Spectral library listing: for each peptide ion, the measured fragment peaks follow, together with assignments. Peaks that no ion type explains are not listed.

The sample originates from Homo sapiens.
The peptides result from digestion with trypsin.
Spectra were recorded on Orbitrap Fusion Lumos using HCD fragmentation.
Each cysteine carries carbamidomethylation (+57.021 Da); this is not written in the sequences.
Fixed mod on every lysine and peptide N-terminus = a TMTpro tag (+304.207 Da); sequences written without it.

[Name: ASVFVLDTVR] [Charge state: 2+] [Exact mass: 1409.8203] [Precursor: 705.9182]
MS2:
[120.081, 9] <immonium F>
[158.092, 5] <y1-NH3+>
[175.119, 50] <y1+>
[257.160, 5] <y2-NH3+>
[274.187, 10] <y2+>
[305.214, 8] <whole tag>
[348.257, 8] <a1+>
[375.234, 100] <y3+>
[376.252, 20] <b1+>
[463.284, 12] <b2+>
[490.261, 10] <y4+>
[562.352, 20] <b3+>
[684.407, 5] <y6-H2O+>
[709.421, 31] <b4+>
[808.489, 16] <b5+>
[849.482, 5] <y7+>
[921.572, 7] <b6+>
[1035.581, 10] <y9+>
[1036.590, 43] <b7+>
Match confidence: 99%

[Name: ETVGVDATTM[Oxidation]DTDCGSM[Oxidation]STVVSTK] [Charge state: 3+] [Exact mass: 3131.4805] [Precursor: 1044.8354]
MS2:
[263.070, 4] <internal-M[Oxidation]D>
[305.213, 5] <whole tag>
[364.117, 7] <internal-TM[Oxidation]D>
[434.257, 16] <b1+>
[451.319, 44] <y1+>
[507.304, 5] <a2+>
[535.304, 17] <b2+>
[552.367, 30] <y2+>
[606.379, 5] <a3+>
[616.363, 4] <b3-H2O+>
[634.373, 36] <b3+>
[639.399, 100] <y3+>
[691.394, 24] <b4+>
[738.467, 82] <y4+>
[762.468, 8] <a5+>
[790.463, 45] <b5+>
[837.535, 32] <y5+>
[905.488, 37] <b6+>
[938.583, 16] <y6+>
[976.526, 37] <b7+>
[1025.615, 22] <y7+>
[1059.555, 4] <b8-H2O+>
[1077.573, 28] <b8+>
[1108.648, 5] <y8-CH4SO+>
[1160.600, 6] <b9-H2O+>
[1172.655, 5] <y8+>
[1178.621, 13] <b9+>
[1252.705, 6] <y10-CH4SO+>
[1325.656, 6] <b10+>
[1376.685, 5] <b11-CH4SO+>
Match confidence: 99%